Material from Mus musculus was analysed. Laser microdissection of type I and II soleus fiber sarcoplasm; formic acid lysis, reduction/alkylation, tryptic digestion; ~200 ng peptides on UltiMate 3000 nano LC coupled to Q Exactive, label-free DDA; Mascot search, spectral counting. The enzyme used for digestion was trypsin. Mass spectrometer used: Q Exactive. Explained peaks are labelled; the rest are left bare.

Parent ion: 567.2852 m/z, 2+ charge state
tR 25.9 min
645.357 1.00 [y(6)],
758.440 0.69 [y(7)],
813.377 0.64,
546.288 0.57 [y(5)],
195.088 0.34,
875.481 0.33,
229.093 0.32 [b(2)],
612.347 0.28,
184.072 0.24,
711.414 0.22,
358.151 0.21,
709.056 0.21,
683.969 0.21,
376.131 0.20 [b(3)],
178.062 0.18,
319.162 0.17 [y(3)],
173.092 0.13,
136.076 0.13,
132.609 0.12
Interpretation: NNM(ox)IVVQGDK
Reliability: confident, 99%
Next best: none close
Theoretical neutral mass: 1132.5547 Da | Mass error: +1.0 ppm | Share of listed intensity explained: 48% | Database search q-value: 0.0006 | Protein's organism: Mus musculus | Stretches of unproven order: V6-Q7, G8-K10